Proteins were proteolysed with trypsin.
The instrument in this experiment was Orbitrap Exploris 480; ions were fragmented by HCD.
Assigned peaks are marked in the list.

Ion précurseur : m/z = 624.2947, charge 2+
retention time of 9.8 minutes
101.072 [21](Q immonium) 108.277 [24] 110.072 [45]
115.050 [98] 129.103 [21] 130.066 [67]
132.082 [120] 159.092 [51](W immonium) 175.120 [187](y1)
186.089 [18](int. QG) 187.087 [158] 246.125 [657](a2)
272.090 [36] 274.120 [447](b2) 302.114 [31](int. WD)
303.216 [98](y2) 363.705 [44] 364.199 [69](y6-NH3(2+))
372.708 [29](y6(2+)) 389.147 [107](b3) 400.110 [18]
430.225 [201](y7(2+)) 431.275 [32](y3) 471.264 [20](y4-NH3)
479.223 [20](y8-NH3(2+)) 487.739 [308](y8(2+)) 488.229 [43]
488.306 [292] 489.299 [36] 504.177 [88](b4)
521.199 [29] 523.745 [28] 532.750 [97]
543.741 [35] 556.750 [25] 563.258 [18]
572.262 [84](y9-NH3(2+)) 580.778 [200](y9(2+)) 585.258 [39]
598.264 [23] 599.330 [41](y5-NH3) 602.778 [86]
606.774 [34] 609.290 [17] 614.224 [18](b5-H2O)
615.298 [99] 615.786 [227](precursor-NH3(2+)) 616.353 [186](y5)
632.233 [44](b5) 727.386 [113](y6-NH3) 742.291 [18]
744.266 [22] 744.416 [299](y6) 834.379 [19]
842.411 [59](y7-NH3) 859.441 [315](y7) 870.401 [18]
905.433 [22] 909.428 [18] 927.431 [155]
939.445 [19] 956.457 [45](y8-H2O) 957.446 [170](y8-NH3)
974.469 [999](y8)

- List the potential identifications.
  SWDDQQGQKR
ID confidence: 0.99